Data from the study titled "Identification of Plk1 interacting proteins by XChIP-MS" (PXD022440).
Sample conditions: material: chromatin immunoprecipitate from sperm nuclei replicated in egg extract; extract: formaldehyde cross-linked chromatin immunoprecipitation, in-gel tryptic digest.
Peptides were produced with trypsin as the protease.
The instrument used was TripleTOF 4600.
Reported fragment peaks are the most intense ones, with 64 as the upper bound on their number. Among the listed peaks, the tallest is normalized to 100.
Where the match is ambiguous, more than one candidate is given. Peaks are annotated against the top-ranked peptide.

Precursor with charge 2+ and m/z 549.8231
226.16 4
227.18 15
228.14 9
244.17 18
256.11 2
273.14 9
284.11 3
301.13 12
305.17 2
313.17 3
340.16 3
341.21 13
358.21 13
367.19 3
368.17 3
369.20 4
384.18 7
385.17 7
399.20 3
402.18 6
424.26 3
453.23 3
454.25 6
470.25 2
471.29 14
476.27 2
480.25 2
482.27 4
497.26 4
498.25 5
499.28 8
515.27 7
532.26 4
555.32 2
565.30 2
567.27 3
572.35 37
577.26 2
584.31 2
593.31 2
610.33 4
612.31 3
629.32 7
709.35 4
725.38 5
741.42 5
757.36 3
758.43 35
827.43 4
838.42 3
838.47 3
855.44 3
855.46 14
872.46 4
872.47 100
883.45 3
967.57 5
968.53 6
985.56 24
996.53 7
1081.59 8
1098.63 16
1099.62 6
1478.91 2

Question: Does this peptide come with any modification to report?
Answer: The answer is no.

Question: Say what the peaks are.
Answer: 244.17 [y_2], 358.21 [y_3], 471.29 [y_4], 572.35 [y_5], 758.43 [y_6], 872.46 [y_7], 985.56 [y_8], 227.18 [b_2], 741.42 [b_6], 855.46 [b_7], 226.16 [y_2-H2O], 555.32 [y_5-NH3], 855.44 [y_7-NH3], 968.53 [y_8-NH3], 610.33 [b_5-H2O], 1098.63 [precursor], 402.18 [internal-NWT]

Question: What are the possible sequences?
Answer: ILNWTLNPK
Assignment confidence: very high
Runners-up: n/a

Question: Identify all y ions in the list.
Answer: y2, y3, y4, y5, y6, y7 and y8.

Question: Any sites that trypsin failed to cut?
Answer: Zero.

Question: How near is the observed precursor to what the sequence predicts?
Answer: The error is +7.6 ppm, given a calculated m/z of 549.8189.

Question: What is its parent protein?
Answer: Glutathione S-transferase 3, mitochondrial (mgst3.L, Q5PQ49), residues 136 to 144.